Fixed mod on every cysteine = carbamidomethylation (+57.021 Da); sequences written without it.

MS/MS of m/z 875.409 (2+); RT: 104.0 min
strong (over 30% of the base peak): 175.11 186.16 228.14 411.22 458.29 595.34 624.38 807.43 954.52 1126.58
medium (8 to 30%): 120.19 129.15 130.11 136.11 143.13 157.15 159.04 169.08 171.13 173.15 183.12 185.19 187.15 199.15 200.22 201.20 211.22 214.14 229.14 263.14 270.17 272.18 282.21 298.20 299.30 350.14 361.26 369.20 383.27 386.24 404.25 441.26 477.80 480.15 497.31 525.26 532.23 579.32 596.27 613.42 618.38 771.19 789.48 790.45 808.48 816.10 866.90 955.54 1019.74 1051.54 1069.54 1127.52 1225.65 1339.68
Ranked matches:
1. [Gln->pyro-Glu]-QWINVGDFPDHPWR (0.99)
Molecular formula: C83H108N22O21
Cleavages seen: 11 of 13
Neutral mass: 1748.803 Da
Residues whose order the peaks leave open: Q1-W2, P9-D10
Assignments: [(595.34, "y4"), (1126.58, "y9"), (458.29, "y3"), (954.52, "y7"), (807.43, "y6"), (411.22, "b3"), (175.11, "y1"), (624.38, "b5"), (525.26, "b4"), (298.20, "b2"), (1127.52, "y9 isotope"), (596.27, "y4 isotope"), (613.42, "y10++"), (159.04, "imm W"), (383.27, "a3"), (808.48, "y6 isotope"), (1225.65, "y10"), (270.17, "a2"), (1069.54, "y8"), (157.15, "y1-H2O"), (497.31, "a4"), (441.26, "y3-NH3"), (477.80, "y7++"), (1339.68, "y11"), (955.54, "y7 isotope"), (361.26, "y2"), (1051.54, "y8-H2O"), (120.19, "imm F")]

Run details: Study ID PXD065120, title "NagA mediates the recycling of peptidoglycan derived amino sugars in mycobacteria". Species: Mycolicibacterium smegmatis. The proteins had been digested by trypsin. Note that the instrument was Orbitrap Fusion. Expect fragment mass errors of up to 0.5 m/z.